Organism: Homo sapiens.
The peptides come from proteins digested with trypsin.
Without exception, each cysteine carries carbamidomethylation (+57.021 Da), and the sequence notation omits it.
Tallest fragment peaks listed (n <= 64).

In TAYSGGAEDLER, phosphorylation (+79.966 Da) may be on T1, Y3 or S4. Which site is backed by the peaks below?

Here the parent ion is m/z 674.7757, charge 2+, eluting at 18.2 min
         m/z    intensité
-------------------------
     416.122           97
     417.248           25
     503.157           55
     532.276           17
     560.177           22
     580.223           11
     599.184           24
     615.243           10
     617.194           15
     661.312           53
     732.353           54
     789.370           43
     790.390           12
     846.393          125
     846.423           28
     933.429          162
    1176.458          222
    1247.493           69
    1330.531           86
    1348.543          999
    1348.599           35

A fit to b3 at 416.122 and y9 at 933.429 is obtained with Y3 and not with S4. Take y10 at 1176.458 and y11 at 1247.493: this evidence fits Y3 and not T1. The modified residue is Y3: TAY[Phospho]SGGAEDLER.

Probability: 0.99
Fragment annotation: 1348.543 = parent, 1176.458 = y10, 933.429 = y9, 846.393 = y8, 416.122 = b3, 1247.493 = y11, 503.157 = b4, 732.353 = y6, 661.312 = y5, 789.370 = y7, 417.248 = y3, 599.184 = b6-18, 560.177 = b5, 532.276 = y4, 617.194 = b6, 580.223 = y10-17^2+, 615.243 = y11-18^2+